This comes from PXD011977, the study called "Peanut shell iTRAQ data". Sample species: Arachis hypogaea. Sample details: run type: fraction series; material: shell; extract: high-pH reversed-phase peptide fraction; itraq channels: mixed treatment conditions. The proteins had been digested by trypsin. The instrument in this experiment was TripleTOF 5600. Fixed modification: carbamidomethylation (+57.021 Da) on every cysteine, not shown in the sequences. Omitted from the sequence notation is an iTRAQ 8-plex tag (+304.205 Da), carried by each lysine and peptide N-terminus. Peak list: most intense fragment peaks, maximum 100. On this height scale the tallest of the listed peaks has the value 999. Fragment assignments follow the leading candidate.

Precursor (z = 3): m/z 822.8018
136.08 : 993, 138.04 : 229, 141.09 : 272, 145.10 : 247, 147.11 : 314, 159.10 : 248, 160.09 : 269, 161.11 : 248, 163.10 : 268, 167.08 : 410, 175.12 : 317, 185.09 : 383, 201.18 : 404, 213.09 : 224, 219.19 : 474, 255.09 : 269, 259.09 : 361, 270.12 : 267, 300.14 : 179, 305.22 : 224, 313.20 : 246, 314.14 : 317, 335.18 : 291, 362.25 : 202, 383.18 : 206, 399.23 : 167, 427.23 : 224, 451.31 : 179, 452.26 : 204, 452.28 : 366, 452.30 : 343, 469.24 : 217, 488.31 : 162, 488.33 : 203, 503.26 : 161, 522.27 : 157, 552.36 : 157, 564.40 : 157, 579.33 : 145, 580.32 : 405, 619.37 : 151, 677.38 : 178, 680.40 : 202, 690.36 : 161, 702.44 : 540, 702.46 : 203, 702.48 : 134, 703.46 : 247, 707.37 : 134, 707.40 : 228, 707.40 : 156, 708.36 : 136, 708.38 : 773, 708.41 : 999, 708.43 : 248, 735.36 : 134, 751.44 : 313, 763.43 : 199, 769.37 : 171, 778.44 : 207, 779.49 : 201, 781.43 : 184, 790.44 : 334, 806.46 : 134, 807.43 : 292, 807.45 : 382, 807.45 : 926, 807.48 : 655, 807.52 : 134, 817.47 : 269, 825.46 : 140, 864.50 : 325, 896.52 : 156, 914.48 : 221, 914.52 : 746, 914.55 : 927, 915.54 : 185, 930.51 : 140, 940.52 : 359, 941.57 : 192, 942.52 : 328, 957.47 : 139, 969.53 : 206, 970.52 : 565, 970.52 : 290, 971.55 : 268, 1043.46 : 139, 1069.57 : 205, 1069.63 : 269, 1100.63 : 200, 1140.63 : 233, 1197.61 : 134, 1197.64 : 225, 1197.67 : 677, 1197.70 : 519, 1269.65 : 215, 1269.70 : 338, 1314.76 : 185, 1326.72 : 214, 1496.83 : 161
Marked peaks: y1 = 175.12, y4 = 488.31, y6 = 702.46, y7 = 817.47, y8 = 914.52, y10 = 1100.63, y11 = 1197.67, y12 = 1326.72, y14 = 1496.83, b1 = 452.28, b3 = 708.41, b4 = 807.45, b5 = 970.52, b7 = 1140.63, b8 = 1269.70, y8-18 = 896.52, b4-17 = 790.44, a3 = 680.40, imm Y = 136.08
ID: FQQVYVAEPSVPDTISILR
Probability correct: 0.99
Other candidates: none found
Calculated mass: 2465.3473 Da
Error: +14.7 ppm
Matched intensity: 27%
Backbone bonds with an ion: 12 of 18
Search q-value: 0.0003